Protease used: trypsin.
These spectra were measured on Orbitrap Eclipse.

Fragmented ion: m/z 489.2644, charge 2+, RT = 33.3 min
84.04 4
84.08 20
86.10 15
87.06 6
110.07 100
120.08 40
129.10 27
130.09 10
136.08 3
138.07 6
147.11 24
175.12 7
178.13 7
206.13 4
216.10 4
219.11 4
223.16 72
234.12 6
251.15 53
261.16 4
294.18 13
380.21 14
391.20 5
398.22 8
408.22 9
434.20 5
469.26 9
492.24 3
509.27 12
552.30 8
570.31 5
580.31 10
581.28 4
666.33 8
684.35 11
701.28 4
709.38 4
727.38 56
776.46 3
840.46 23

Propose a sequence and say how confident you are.
HLFATNFK, probability 99%

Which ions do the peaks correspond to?
147.11: y1, 294.18: y2, 408.22: y3, 509.27: y4, 580.31: y5, 727.38: y6, 840.46: y7, 251.15: b2, 398.22: b3, 469.26: b4, 570.31: b5, 684.35: b6, 129.10: y1-H2O, 130.09: y1-NH3, 391.20: y3-NH3, 380.21: b3-H2O, 552.30: b5-H2O, 666.33: b6-H2O, 223.16: a2, 216.10: TN internal, 219.11: FA internal, 261.16: LF internal, 434.20: FATN internal, 84.08: Imm-K-NH3, 86.10: Imm-L/I, 87.06: Imm-N, 110.07: Imm-H, 120.08: Imm-F

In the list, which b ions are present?
b2, b3, b4, b5 and b6.